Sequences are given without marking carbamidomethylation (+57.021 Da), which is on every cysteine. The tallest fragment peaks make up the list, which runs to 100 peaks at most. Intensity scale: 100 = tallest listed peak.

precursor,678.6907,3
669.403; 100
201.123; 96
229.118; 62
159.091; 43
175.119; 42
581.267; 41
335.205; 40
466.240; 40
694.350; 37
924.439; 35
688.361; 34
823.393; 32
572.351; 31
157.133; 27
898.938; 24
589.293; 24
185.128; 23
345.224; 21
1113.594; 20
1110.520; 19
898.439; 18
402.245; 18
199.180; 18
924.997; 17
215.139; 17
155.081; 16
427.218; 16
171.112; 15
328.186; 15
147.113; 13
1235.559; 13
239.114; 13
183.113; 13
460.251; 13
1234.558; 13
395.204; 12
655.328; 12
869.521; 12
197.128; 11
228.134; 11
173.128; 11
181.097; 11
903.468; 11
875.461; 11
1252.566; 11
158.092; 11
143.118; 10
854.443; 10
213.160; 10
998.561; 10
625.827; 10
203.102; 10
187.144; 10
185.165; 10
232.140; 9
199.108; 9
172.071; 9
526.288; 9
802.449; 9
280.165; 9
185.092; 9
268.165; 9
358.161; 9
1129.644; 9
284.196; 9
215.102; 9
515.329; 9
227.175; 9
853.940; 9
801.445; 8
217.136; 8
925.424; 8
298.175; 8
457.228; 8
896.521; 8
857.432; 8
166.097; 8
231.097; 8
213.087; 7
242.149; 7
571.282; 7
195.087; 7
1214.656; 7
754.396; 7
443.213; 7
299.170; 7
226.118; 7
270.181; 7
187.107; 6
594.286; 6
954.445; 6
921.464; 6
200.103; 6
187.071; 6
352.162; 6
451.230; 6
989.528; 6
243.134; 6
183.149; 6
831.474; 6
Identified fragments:
669.40 → y7
201.12 → a2
229.12 → b2
175.12 → y1
335.21 → y7^2+
572.35 → y6
345.22 → y3
1113.59 → y11
402.25 → y4
427.22 → internal ESIP
328.19 → b3
1235.56 → b11-H2O 13C
1234.56 → b11-H2O
869.52 → y9
228.13 → internal GIG
903.47 → y17^2+
1252.57 → b11
158.09 → y1-NH3
854.44 → y16^2+ 13C
998.56 → y10
625.83 → y12^2+
280.17 → internal SIP-H2O
268.17 → internal IPG
515.33 → y5
853.94 → y16^2+
298.18 → internal SIP
457.23 → internal DVLE
242.15 → internal IGA
443.21 → b4
299.17 → internal GIGA
921.46 → b8
Ranking:
1) DLVDVLEHN(deam)ESIPGIGAVR [0.99]
Modifications: deamidation on N9
Precursor error: +3.6 ppm
Explained intensity: 41%
Cleavages seen: 14 of 18
Observed mass: 2033.050 Da
Order taken from the database: D1-L2, V5-E7, A17-V18

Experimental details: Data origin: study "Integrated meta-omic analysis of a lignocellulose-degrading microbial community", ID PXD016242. Sample details: organism: SEM1b microbial consortium (Ruminiclostridium thermocellum, Coprothermobacter proteolyticus, Methanothermobacter thermautotrophicus and others); material: cells from culture; medium: spruce cellulose medium; time: 18 h. Cleavage enzyme: trypsin. The measurements used Q Exactive as the mass spectrometer and HCD for fragmentation.